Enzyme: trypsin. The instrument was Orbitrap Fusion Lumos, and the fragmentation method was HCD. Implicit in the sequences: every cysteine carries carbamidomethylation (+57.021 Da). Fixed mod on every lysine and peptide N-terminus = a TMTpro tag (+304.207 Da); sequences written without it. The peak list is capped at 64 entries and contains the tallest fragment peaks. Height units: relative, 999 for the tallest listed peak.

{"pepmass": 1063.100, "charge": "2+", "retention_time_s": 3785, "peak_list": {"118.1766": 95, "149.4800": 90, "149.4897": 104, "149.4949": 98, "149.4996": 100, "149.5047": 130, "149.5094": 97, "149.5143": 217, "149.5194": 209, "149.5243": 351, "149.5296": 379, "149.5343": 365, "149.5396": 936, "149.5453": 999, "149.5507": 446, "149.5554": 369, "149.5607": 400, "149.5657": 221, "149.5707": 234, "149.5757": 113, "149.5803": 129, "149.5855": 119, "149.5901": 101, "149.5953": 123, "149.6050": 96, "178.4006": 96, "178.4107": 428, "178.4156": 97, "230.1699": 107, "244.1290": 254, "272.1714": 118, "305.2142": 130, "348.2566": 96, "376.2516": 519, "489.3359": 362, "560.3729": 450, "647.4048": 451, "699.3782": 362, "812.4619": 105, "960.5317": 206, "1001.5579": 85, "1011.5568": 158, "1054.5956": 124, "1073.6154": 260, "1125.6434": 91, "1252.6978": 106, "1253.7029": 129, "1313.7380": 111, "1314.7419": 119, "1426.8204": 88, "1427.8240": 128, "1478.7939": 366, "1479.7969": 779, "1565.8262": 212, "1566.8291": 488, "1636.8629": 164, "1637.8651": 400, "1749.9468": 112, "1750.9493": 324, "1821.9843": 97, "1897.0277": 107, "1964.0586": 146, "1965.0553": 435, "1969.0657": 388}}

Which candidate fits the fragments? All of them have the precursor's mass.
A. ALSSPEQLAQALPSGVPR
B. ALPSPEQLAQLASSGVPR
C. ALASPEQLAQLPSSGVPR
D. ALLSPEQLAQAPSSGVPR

Option: C; peptide: ALASPEQLAQLPSSGVPR.

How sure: secure
Fragment assignments:
- internal SGV, 244.1290
- y2, 272.1714
- tag ion, 305.2142
- a1, 348.2566
- b1, 376.2516
- b2, 489.3359
- b3, 560.3729
- b4, 647.4048
- y7, 699.3782
- y8, 812.4619
- b7, 1001.5579
- y10, 1011.5568
- precursor-NH3^2+, 1054.5956
- y12, 1252.6978
- y12 isotope, 1253.7029
- b10, 1313.7380
- b10 isotope, 1314.7419
- b11, 1426.8204
- b11 isotope, 1427.8240
- y14, 1478.7939
- y15, 1565.8262
- y16, 1636.8629
- y17, 1749.9468